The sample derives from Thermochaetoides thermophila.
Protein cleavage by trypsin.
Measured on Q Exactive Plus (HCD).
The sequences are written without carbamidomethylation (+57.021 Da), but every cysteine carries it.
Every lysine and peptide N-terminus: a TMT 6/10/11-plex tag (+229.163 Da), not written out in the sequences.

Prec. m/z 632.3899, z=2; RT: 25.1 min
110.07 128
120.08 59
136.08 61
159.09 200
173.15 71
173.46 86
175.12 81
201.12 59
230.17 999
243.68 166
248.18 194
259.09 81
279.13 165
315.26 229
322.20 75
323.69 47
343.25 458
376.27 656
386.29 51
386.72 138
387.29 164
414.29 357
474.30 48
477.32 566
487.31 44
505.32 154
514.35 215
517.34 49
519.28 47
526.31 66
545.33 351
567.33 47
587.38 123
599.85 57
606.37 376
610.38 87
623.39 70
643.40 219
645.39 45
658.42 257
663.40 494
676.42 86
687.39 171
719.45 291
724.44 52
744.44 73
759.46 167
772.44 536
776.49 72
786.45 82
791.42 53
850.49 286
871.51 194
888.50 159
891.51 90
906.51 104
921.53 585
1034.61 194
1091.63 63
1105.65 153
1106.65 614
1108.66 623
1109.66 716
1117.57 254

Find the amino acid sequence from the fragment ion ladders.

Precursor record: m/z 632.3899 | charge 2+ | neutral mass 1262.765 Da.

y ladder as read from the C-terminus, with water plus a proton (19.018) as the base:
y1 376.27: +357.25 = K(+229.16)
y2 505.32: +129.05 = E
y3 606.37: +101.05 = T
y4 719.45: +113.08 = L/I
y5 850.49: +131.04 = M
y6 921.53: +71.04 = A
The last y ion falls 342.24 short of MH+, which corresponds to L/I with the terminal +229.16

b series, N-terminal end first, starting from the mass of a proton (1.007):
b1 343.25: +342.24 = L/I with the terminal +229.16
b2 414.29: +71.04 = A
b3 545.33: +131.04 = M
b4 658.42: +113.09 = L/I
b5 759.46: +101.04 = T
b6 888.50: +129.04 = E
Final b -> MH+ less water: 357.26 = K(+229.16)

The assignment is LAMLTEK, and calculation gives its mass as 1262.767 Da. Telling L from I takes more than these masses.

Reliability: 99%
Annotated peaks: 376.27 (y1), 505.32 (y2), 606.37 (y3), 719.45 (y4), 850.49 (y5), 921.53 (y6), 343.25 (b1), 414.29 (b2), 545.33 (b3), 658.42 (b4), 759.46 (b5), 888.50 (b6), 487.31 (y2-H2O), 315.26 (a1), 386.29 (a2), 517.34 (a3), 623.39 (parent-H2O²⁺), 230.17 (whole tag)